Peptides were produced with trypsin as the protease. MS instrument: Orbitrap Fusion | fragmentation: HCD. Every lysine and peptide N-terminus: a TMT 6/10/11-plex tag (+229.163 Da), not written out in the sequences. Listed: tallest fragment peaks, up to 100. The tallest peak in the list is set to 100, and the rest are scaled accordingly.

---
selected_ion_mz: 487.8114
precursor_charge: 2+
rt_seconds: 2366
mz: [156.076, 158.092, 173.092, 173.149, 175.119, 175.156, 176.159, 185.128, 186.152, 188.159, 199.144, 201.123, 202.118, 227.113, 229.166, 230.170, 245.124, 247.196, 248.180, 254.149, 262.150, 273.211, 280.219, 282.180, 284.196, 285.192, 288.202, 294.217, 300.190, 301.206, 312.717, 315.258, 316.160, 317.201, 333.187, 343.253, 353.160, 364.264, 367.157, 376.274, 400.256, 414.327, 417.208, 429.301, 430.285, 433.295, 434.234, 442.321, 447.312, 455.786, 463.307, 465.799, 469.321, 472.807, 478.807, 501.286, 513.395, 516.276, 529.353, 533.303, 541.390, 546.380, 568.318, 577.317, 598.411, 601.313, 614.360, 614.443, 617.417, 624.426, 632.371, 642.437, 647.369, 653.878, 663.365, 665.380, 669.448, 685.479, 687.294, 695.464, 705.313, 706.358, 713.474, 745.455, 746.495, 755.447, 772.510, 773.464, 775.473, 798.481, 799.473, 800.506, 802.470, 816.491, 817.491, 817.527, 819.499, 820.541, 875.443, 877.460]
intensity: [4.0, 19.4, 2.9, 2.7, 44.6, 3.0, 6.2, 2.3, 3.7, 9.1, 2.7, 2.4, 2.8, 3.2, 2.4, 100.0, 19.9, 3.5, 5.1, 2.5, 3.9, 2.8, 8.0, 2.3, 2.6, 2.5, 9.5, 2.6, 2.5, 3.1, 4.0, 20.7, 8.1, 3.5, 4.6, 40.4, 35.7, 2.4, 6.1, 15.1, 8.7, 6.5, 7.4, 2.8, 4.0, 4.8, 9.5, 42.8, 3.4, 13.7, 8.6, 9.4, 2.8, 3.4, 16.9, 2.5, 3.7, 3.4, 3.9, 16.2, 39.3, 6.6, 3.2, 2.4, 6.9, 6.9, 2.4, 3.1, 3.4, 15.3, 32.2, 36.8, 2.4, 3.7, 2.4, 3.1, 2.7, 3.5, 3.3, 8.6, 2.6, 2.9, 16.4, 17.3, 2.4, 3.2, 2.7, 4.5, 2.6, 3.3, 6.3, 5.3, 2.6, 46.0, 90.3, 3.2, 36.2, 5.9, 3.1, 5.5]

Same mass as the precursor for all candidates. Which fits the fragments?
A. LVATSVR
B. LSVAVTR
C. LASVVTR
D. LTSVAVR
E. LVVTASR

Answer: E
Matches (b and y ions) = 6 for A, 6 for B, 4 for C, 4 for D and 12 for E.

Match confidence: 99%
Peak assignments: 158.09 (y1-NH3) | 173.09 (int. TA) | 175.12 (y1) | 199.14 (int. VV) | 201.12 (int. VT) | 230.17 (cleaved tag) | 245.12 (y2-NH3) | 262.15 (y2) | 282.18 (int. VVT-H2O) | 300.19 (int. VVT) | 315.26 (a1) | 316.16 (y3-NH3) | 333.19 (y3) | 343.25 (b1) | 414.33 (a2) | 417.21 (y4-NH3) | 434.23 (y4) | 442.32 (b2) | 478.81 (p-H2O++) | 513.40 (a3) | 516.28 (y5-NH3) | 533.30 (y5) | 541.39 (b3) | 614.36 (y6-H2O) | 614.44 (a4) | 624.43 (b4-H2O) | 632.37 (y6) | 642.44 (b4) | 685.48 (a5) | 695.46 (b5-H2O) | 713.47 (b5) | 772.51 (a6) | 800.51 (b6)